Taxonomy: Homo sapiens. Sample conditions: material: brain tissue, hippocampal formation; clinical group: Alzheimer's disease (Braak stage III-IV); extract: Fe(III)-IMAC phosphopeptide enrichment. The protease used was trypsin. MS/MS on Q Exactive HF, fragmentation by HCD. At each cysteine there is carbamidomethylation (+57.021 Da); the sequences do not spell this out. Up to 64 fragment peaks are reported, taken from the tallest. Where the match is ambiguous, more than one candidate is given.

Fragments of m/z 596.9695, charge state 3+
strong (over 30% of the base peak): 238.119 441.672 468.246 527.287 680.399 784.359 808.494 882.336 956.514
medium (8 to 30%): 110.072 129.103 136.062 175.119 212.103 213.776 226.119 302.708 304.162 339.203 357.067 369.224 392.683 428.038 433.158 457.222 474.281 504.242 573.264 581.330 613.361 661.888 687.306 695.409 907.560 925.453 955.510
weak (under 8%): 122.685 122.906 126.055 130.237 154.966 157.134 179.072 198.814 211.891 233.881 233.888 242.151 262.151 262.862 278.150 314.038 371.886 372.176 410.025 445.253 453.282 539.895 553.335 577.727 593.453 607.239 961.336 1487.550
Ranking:
- KVPQLEIVPNS(+79.97)AEER (99%)
Chemical formula: C74H126N21O28P
Matched intensity: 55%
Bonds covered: 7 of 14
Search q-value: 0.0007
From protein: Alpha-S1-casein (CSN1S1, P02662)
Position in protein: 120-134
Protein's organism: Bos taurus
Measured neutral mass: 1787.887 Da
Residues the ladder does not order: K1-Q4, L5-E6, P9-S11, A12-E13
Interpreted peaks: {"y1": 175.119, "internal PN": 212.103, "internal PQ": 226.119, "internal QL": 242.151, "y2": 304.162, "b6-H2O(2+)": 339.203, "y7-H3PO4(2+)": 392.683, "y7-NH3(2+)": 433.158, "y7(2+)": 441.672, "b4": 453.282, "internal PQLE": 468.246, "y4": 504.242, "y5-H3PO4": 573.264, "internal PQLEI": 581.330, "internal PQLEIV": 680.399, "y6-H3PO4": 687.306, "b6": 695.409, "y7-H3PO4": 784.359, "b7": 808.494, "y7": 882.336, "b8": 907.560}